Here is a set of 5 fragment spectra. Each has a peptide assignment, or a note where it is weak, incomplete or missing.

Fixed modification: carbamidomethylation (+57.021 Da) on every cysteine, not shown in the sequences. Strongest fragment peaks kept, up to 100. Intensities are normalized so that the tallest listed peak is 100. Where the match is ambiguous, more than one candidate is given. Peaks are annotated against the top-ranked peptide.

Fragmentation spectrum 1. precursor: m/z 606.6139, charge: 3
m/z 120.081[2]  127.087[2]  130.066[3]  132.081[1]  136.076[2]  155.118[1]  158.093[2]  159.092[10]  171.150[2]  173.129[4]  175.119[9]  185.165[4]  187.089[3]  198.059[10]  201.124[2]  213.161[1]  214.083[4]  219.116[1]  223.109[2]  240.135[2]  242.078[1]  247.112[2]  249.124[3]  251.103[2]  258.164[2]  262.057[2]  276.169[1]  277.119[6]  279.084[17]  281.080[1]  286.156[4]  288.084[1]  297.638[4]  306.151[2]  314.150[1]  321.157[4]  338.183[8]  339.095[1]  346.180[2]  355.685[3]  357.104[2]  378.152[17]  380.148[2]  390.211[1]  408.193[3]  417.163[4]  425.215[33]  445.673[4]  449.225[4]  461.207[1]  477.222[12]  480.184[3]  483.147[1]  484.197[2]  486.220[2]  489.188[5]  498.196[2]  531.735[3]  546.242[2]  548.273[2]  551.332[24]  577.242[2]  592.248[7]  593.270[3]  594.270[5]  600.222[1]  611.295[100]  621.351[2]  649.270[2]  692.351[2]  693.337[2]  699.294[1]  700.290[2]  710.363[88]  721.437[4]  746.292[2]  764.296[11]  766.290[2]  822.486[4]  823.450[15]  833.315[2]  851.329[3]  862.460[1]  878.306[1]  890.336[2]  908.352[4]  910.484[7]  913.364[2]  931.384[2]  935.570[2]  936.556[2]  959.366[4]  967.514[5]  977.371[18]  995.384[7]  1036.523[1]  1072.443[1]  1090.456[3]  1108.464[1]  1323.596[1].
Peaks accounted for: 175.119 is y1 +R | 338.183 is y2 +Y | 425.215 is y3 +S | 611.295 is y4 +W | 306.151 is y4++ | 710.363 is y5 +V | 355.685 is y5++ | 823.450 is y6 +I | 910.484 is y7 +S | 279.084 is b2 +MM[+15.9949] | 378.152 is b3 +V | 477.222 is b4 +V | 592.248 is b5 +D | 649.270 is b6 +G | 764.296 is b7 +D | 851.329 is b8 +S | 908.352 is b9 +G | 995.384 is b10 +S | 1108.464 is b11 +I | 158.093 is y1-NH3 | 321.157 is y2-NH3 | 408.193 is y3-NH3 | 594.270 is y4-NH3 | 297.638 is y4-NH3++ | 692.351 is y5-H2O | 693.337 is y5-NH3 | 1036.523 is y9-H2O | 1323.596 is y12-H2O | 746.292 is b7-H2O | 833.315 is b8-H2O | 890.336 is b9-H2O | 931.384 is b10-CH4SO | 977.371 is b10-H2O | 1090.456 is b11-H2O | 449.225 is a4 | 173.129 is internal SI-CO | 185.165 is internal IV-CO | 201.124 is internal SI | 213.161 is internal IV | 219.116 is internal M[+15.9949]V-CO | 223.109 is internal SY-CO | 247.112 is internal M[+15.9949]V | 251.103 is internal SY | 286.156 is internal VW | 288.084 is internal DGD | 346.180 is internal M[+15.9949]VV | 461.207 is internal M[+15.9949]VVD | 136.076 is immonium Y | 159.092 is immonium W
Proposed peptides:
  MM[+15.9949]VVDGDSGSIVWSYR | 0.60
  M[+15.9949]MVVDGDSGSIVWSYR | 0.40
Same sequence; the site is what is uncertain.
Protein's organism: Homo sapiens

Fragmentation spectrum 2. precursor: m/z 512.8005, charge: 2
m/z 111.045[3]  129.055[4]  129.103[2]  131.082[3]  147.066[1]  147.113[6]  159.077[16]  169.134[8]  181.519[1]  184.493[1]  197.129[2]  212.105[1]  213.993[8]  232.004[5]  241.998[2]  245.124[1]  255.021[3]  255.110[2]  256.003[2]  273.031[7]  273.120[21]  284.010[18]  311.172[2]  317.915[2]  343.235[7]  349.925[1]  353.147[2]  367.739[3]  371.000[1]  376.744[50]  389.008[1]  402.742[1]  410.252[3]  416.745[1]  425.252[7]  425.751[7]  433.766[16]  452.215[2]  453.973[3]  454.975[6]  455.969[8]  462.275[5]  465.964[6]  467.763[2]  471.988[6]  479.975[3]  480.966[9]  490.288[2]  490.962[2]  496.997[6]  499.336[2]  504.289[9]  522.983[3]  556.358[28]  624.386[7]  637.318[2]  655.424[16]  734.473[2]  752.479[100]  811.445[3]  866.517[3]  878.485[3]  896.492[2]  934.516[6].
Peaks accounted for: 147.113 is y1 +K | 343.235 is y3 +PV | 499.336 is y4 +R | 556.358 is y5 +G | 655.424 is y6 +V | 752.479 is y7 +P | 376.744 is y7++ | 866.517 is y8 +N | 433.766 is y8++ | 462.275 is y9++ +G | 159.077 is b2 +TG | 273.120 is b3 +N | 878.485 is b9 | 129.103 is y1-H2O | 425.252 is y8-NH3++ | 255.110 is b3-H2O | 353.147 is b4-NH3 | 452.215 is b5-NH3 | 131.082 is a2 | 245.124 is a3 | 504.289 is prec-NH3++ | 169.134 is internal PV-CO | 197.129 is internal PV | 212.105 is internal NP | 311.172 is internal NPV | 410.252 is internal PVGR | 425.751 is y8-NH3++ iso1
Proposed peptides:
  TGNPVGRPVK | 0.99
Elemental formula: C44H77N15O13
Monoisotopic mass: 1023.5825 Da
Protein's organism: Homo sapiens
Order taken from the database: P8-V9

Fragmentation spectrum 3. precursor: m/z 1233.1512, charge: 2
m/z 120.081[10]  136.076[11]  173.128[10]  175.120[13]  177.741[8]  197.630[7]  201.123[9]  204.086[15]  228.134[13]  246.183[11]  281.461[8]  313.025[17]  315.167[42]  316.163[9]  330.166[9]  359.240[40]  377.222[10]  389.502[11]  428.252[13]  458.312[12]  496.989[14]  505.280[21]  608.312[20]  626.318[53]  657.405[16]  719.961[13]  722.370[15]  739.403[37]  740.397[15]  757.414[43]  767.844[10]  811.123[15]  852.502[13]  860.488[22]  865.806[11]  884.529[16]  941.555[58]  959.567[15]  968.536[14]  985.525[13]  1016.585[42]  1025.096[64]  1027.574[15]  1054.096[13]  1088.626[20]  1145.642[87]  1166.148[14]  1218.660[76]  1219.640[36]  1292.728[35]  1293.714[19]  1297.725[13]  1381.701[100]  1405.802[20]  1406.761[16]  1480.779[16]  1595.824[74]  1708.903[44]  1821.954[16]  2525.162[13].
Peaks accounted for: 246.183 is y2 +VK | 377.222 is y3 +M | 505.280 is y4 +Q | 860.488 is y7 +ELL | 959.567 is y8 +V | 1016.585 is y9 +G | 1218.660 is y11 +SD | 1381.701 is y12 +Y | 1480.779 is y13 +V | 1595.824 is y14 +D | 1708.903 is y15 +I | 1821.954 is y16 +L | 201.123 is b2 +SI | 315.167 is b3 +N | 428.252 is b4 +L | 757.414 is b7 +SEL | 985.525 is b9 +ID | 941.555 is y8-H2O | 626.318 is b6-H2O | 739.403 is b7-H2O | 740.397 is b7-NH3 | 173.128 is a2 | 228.134 is internal IN | 330.166 is internal LSE | 136.076 is immonium Y
Proposed peptides:
  SINLSELIDVYSDGVELLQMVK | 0.99
Elemental formula: C109H181N25O37S
Monoisotopic mass: 2464.2771 Da
Protein's organism: Homo sapiens
Order taken from the database: S1-I2, S5-E6, S12-D13, E16-L18, V21-K22

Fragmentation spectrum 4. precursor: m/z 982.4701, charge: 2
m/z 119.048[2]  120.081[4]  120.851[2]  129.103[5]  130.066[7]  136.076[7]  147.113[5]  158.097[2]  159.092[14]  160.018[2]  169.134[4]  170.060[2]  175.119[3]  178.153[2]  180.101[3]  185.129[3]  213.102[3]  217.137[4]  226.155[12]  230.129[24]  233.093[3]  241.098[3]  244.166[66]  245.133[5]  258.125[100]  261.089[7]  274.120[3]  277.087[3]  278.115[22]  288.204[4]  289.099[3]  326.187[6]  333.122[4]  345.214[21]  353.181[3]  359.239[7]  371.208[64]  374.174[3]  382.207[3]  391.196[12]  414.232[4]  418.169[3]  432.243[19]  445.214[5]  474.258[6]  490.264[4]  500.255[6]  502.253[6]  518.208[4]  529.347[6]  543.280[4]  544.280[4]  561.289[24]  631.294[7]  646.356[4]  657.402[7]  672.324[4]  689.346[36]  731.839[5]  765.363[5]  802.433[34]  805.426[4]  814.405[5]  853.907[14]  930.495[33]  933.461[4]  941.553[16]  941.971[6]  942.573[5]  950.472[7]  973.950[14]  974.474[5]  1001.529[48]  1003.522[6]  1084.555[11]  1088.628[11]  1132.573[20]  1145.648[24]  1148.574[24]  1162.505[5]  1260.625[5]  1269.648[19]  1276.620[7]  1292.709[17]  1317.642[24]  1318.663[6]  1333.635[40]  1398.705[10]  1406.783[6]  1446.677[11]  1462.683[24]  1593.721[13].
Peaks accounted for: 147.113 is y1 +K | 244.166 is y2 +P | 345.214 is y3 +T | 432.243 is y4 +S | 561.289 is y5 +E | 689.346 is y6 +Q | 802.433 is y7 +L | 930.495 is y8 +Q | 1001.529 is y9 +A | 1148.574 is y10 +M[+15.9949] | 1276.620 is y11 +Q | 1333.635 is y12 +G | 1462.683 is y13 +E | 731.839 is y13++ | 1593.721 is y14 +M | 853.907 is y15++ +L | 258.125 is b2 +WA | 371.208 is b3 +L | 502.253 is b4 +M | 631.294 is b5 +E | 1162.505 is b10 | 129.103 is y1-H2O | 226.155 is y2-H2O | 414.232 is y4-H2O | 543.280 is y5-H2O | 672.324 is y6-NH3 | 1269.648 is y12-CH4SO | 230.129 is a2 | 474.258 is a4 | 950.472 is prec-CH4SO++ | 973.950 is prec-NH3++ | 185.129 is internal AL | 217.137 is internal LM-CO | 245.133 is internal LM | 261.089 is internal ME | 333.122 is internal GQM[+15.9949] | 374.174 is internal LME | 445.214 is internal ALME | 159.092 is immonium W
Proposed peptides:
  WALMEGQM[+15.9949]AQLQESTPK | 0.99
Elemental formula: C84H134N22O28S2
Monoisotopic mass: 1962.9179 Da
Protein's organism: Homo sapiens
Order taken from the database: W1-A2

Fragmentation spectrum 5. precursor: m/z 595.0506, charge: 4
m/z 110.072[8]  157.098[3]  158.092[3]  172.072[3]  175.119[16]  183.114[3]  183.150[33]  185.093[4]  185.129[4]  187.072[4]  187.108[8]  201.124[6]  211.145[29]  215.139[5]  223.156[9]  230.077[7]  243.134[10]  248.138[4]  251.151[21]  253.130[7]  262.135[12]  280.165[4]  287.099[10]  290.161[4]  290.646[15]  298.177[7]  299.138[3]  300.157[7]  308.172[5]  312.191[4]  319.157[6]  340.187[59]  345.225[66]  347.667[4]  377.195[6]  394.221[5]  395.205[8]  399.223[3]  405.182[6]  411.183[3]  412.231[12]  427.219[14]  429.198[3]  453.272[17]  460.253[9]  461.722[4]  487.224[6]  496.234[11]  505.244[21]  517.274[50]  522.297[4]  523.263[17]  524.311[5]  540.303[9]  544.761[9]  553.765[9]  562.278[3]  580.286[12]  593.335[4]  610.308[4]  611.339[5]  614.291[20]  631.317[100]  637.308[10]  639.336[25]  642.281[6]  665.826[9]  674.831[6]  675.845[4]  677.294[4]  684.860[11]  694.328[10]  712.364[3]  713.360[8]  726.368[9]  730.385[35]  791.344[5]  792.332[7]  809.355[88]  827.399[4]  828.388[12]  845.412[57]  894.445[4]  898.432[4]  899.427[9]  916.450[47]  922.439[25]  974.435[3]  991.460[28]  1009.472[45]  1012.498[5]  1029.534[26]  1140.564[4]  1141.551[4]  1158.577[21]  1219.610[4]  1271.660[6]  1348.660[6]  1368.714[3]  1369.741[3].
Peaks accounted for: 175.119 is y1 +R | 345.225 is y3 +GL | 460.253 is y4 +D | 517.274 is y5 +G | 631.317 is y6 +N | 730.385 is y7 +V | 845.412 is y8 +D | 916.450 is y9 +A | 1029.534 is y10 +L | 1158.577 is y11 +E | 1271.660 is y12 +L | 1368.714 is y13 +P | 684.860 is y13++ | 251.151 is b2 +HL | 308.172 is b3 +G | 395.205 is b4 +S | 523.263 is b5 +Q | 262.135 is b5++ | 580.286 is b6 +G | 290.646 is b6++ | 637.308 is b7 +G | 319.157 is b7++ | 694.328 is b8 +G | 347.667 is b8++ | 809.355 is b9 +D | 405.182 is b9++ | 922.439 is b10 +L | 461.722 is b10++ | 1009.472 is b11 +S | 505.244 is b11++ | 553.765 is b12++ +P | 1219.610 is b13 +L | 610.308 is b13++ | 1348.660 is b14 +E | 674.831 is b14++ | 158.092 is y1-NH3 | 614.291 is y6-NH3 | 713.360 is y7-NH3 | 827.399 is y8-H2O | 828.388 is y8-NH3 | 898.432 is y9-H2O | 899.427 is y9-NH3 | 1140.564 is y11-H2O | 1141.551 is y11-NH3 | 290.161 is b3-H2O | 377.195 is b4-H2O | 253.130 is b5-H2O++ | 562.278 is b6-H2O | 791.344 is b9-H2O | 792.332 is b9-NH3 | 991.460 is b11-H2O | 496.234 is b11-H2O++ | 544.761 is b12-H2O++ | 665.826 is b14-H2O++ | 223.156 is a2 | 894.445 is a10 | 157.098 is internal SP-CO | 172.072 is internal NG | 183.114 is internal LS-H2O | 183.150 is internal PL-CO | 185.093 is internal SP | 185.129 is internal LA | 187.072 is internal AD | 201.124 is internal LS | 211.145 is internal PL | 215.139 is internal LE-CO | 230.077 is internal GGD | 243.134 is internal LE | 280.165 is internal LSP-H2O | 287.099 is internal NGD | 298.177 is internal LSP | 300.157 is internal LAD | 340.187 is internal PLE | 399.223 is internal LADV | 427.219 is internal SPLE | 429.198 is internal ELAD | 453.272 is internal PLEL | 524.311 is internal PLELA | 639.336 is internal PLELAD | 110.072 is immonium H
Proposed peptides:
  HLGSQGGGDLSPLELADVNGDGLR | 0.99
Elemental formula: C99H161N31O37
Monoisotopic mass: 2376.1670 Da
Protein's organism: Homo sapiens
Order taken from the database: H1-L2, G22-L23

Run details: Source species: Homo sapiens. Enzyme: trypsin. MS2 fragmentation method: HCD.